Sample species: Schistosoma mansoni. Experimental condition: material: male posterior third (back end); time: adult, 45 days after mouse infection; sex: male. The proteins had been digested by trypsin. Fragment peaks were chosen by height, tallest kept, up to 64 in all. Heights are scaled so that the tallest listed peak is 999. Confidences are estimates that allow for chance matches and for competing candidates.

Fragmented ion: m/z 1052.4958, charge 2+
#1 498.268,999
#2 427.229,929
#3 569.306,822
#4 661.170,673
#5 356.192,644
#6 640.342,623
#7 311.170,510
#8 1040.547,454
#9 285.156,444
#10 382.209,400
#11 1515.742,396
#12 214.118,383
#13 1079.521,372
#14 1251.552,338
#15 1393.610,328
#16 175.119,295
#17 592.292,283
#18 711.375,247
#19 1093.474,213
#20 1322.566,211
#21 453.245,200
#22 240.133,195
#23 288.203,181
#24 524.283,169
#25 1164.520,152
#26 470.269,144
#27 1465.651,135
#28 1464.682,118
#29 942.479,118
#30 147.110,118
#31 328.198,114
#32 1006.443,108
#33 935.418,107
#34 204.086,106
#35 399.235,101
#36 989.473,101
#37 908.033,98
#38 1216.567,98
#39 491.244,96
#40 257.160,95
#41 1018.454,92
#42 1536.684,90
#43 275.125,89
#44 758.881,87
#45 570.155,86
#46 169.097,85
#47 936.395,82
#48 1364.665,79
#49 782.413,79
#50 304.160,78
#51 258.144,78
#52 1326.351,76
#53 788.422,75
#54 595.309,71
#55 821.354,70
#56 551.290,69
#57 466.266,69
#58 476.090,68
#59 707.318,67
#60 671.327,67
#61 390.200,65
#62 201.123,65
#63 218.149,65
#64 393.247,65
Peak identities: [(147.110, "y1"), (390.200, "y3"), (491.244, "y4"), (592.292, "y5"), (707.318, "y6"), (821.354, "y7"), (935.418, "y8"), (1006.443, "y9"), (1093.474, "y10"), (1164.520, "y11"), (1251.552, "y12"), (1322.566, "y13"), (1393.610, "y14"), (214.118, "b3"), (285.156, "b4"), (356.192, "b5"), (427.229, "b6"), (498.268, "b7"), (569.306, "b8"), (640.342, "b9"), (711.375, "b10"), (782.413, "b11"), (258.144, "y2-18"), (551.290, "b8-18"), (257.160, "a4"), (328.198, "a5"), (399.235, "a6"), (470.269, "a7")]
Match: AAAAAAAAAAAASASANNDTTNEK (0.99)
Error: -2.8 ppm
Cleavages seen: 20 of 23
Source protein: Putative small nuclear ribonucleoprotein U1a,U2b (G4VK63)
Taxon: Schistosoma mansoni
Neutral mass: 2102.977 Da
Residues the ladder does not order: N22-E23